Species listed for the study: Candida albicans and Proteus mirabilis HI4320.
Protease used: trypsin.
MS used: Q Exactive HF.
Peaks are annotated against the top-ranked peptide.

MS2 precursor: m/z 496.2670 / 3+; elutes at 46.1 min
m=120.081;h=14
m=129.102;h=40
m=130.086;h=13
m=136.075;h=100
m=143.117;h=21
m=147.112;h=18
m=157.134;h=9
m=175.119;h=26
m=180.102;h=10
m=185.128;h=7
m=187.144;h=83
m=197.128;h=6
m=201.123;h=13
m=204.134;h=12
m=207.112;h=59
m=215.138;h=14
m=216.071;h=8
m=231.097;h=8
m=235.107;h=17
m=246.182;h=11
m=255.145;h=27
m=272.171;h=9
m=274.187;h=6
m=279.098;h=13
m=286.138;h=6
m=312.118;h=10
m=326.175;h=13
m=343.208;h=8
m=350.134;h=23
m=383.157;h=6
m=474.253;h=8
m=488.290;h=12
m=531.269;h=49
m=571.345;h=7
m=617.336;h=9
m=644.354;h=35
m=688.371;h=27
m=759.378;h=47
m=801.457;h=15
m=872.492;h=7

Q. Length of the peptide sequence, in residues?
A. 14 amino acid residues.

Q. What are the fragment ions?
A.
175.119 y1 +R
488.290 y4 +ANK
617.336 y5 +E
688.371 y6 +A
801.457 y7 +L
872.492 y8 +A
215.138 b2 +TL
197.128 b2-H2O
187.144 a2

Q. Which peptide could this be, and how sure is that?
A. TLEEAAALAEANKR
Certainty: very high
Probable co-eluting peptide: AYDLGMAPR (2+, m/z 497.24): b2 235.107, y2 272.171, y3 343.208, b3 350.134, y5 531.269, y6 644.354, y7 759.378